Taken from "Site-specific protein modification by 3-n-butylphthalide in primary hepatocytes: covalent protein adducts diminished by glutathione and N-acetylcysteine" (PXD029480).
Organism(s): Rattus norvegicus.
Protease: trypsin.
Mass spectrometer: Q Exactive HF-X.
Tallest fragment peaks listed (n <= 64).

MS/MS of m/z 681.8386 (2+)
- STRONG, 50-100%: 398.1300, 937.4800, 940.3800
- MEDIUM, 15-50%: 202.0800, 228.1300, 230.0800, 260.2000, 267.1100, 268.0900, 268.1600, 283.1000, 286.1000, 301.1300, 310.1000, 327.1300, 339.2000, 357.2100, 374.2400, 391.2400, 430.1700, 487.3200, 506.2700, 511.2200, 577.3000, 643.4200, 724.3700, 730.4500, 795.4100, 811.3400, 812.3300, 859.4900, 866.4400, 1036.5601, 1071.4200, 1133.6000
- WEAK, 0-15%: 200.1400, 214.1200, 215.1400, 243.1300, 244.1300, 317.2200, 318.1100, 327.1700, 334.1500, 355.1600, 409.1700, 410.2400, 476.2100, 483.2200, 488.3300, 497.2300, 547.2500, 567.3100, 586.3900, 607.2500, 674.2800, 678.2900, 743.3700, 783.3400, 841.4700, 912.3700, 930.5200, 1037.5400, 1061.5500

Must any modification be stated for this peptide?
None to report.

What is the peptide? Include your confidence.
NDPVAAAFADMLK
Conf.: firm
Next best: -

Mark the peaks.
202.0800 [a2]; 214.1200 [int(AAA)]; 230.0800 [b2]; 260.2000 [y2]; 310.1000 [b3-NH3]; 318.1100 [int(ADM)]; 327.1300 [b3]; 391.2400 [y3]; 409.1700 [b4-NH3]; 410.2400 [int(PVAAA)]; 497.2300 [b5]; 506.2700 [y4]; 567.3100 [y11++]; 577.3000 [y5]; 724.3700 [y6]; 795.4100 [y7]; 866.4400 [y8]; 937.4800 [y9]; 1036.5601 [y10]; 1133.6000 [y11]

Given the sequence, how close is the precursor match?
The calculated value is m/z 681.8397, and the resulting error is -1.7 ppm.

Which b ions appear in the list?
b2, b3 and b5.